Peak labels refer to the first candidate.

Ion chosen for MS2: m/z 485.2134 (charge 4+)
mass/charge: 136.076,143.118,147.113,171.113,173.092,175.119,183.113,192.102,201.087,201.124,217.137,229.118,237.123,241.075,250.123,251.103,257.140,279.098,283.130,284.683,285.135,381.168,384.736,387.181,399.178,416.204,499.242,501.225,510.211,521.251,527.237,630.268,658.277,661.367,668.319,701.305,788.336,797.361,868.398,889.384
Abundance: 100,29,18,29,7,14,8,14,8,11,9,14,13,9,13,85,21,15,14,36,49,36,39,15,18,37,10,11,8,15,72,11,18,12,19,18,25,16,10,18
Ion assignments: 147.113 -> y1, 250.123 -> y2, 387.181 -> y3, 501.225 -> y4, 630.268 -> y5, 701.305 -> y6, 788.336 -> y7, 889.384 -> y8, 285.135 -> b2, 399.178 -> b3, 527.237 -> b4, 658.277 -> b5, 381.168 -> b3-H2O, 510.211 -> b4-NH3, 257.140 -> a2, 499.242 -> a4, 173.092 -> AE-CO internal, 201.087 -> AE internal, 201.124 -> LD-CO internal, 229.118 -> LD internal, 241.075 -> HC internal, 251.103 -> DY-CO internal, 279.098 -> DY internal, 136.076 -> imm Y
Best hit: HFNQMLDYTSAENHCK - firm, 99%
Calculated mass: 1936.8196 Da; Error: +2.5 ppm; Bond coverage: 12 of 15; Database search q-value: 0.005

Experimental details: Sample conditions: organism: Vibrio anguillarum. Enzyme used for proteolysis: trypsin. Instrument and fragmentation method: Q Exactive, HCD.